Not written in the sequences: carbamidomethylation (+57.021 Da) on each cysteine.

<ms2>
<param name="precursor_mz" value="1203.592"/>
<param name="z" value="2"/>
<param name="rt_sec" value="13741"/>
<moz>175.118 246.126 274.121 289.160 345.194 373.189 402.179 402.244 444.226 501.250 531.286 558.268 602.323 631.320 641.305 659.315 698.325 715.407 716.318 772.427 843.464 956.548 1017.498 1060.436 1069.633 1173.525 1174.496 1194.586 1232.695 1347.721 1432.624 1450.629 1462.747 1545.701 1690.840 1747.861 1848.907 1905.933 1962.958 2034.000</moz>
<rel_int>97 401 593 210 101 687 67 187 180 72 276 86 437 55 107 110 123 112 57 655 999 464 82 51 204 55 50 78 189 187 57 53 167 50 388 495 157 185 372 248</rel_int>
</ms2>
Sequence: CLVAGGTGPMDDYLIAGLAEINR 99%
Intensity explained: 97%
Bonds covered: 20 of 22
Observed mass: 2405.169 Da
Cleavage: one end was not made by the enzyme
Residues whose order the peaks leave open: C1-L2, P9-M10
Peak labels: y1 175.12 | a2 246.13 | b2 274.12 | y2 289.16 | a3 345.19 | b3 373.19 | y3 402.24 | b4 444.23 | b5 501.25 | y4 531.29 | b6 558.27 | y5 602.32 | a7 631.32 | b7-H2O 641.31 | b7 659.32 | b8-H2O 698.33 | y6 715.41 | y7 772.43 | y8 843.46 | y9 956.55 | y20 2+ 1017.50 | y10 1069.63 | p-H2O 2+ 1194.59 | y11 1232.70 | y12 1347.72 | b14-H2O 1432.62 | b14 1450.63 | y13 1462.75 | b15-H2O 1545.70 | y15 1690.84 | y16 1747.86 | y17 1848.91 | y18 1905.93 | y19 1962.96 | y20 2034.00

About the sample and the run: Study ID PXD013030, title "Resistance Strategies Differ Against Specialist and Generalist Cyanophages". Recorded for this sample: organism: Synechococcus; treatment: cyanophage infection. Enzymatic digestion was performed using trypsin. Peptides were fragmented with HCD and the spectra were recorded on Q Exactive.